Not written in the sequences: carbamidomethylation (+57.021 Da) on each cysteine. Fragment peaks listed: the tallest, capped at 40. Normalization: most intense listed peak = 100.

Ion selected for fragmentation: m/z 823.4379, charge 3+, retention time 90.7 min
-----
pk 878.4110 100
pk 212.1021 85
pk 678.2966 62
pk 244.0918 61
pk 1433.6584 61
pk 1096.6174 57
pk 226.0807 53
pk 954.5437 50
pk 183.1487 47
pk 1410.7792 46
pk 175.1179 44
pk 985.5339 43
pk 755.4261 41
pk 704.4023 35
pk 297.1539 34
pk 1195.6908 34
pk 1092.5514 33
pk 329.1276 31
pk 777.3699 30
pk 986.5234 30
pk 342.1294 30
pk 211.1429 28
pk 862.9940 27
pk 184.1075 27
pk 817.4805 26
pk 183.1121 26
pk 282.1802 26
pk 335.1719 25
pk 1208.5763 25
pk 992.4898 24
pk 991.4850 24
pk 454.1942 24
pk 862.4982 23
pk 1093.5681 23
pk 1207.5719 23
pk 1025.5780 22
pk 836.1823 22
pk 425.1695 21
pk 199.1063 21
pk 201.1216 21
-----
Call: ENLDSSVTLVNTVAAHILSSGGKR [0.90]
Formula: C104H178N32O37 | Protein's organism: Nitrospira moscoviensis | Neutral mass: 2467.292 Da | Stretches of unproven order: E1-N2, L3-V7, T8-L9, N11-T12, L18-K23
Ion assignments: 175.1179: y1; 226.0807: b2-H2O; 244.0918: b2; 454.1942: b4-H2O; 704.4023: y7; 755.4261: y15++; 817.4805: y8; 862.4982: y17++; 862.9940: y17++ isotope; 954.5437: y9; 1025.5780: y10; 1096.6174: y11; 1195.6908: y12; 1410.7792: y14

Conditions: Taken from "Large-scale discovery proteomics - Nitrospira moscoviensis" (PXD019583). In terms of species, the sample is from Nitrospira moscoviensis. Deep discovery proteomics of the nitrite-oxidizing bacterium Nitrospira moscoviensis grown on nitrite in a membrane bioreactor, to confirm expression of a genome-scale metabolic model. A soluble/whole-cell protein digest was split into 8 high pH reversed-phase fractions, and a membrane protein fraction was digested with five protease schemes; each was injected in duplicate. The sample: run type: fraction series; strain: M-1; genome: NZ_CP011801.1; material: cells; medium: NOB mineral salts medium with nitrite; setting: membrane bioreactor, steady state; extract: soluble protein fraction, high pH reversed-phase fractionated; fraction: high pH fraction 8. Proteolysis was carried out with trypsin. For these measurements the instrument was Q Exactive.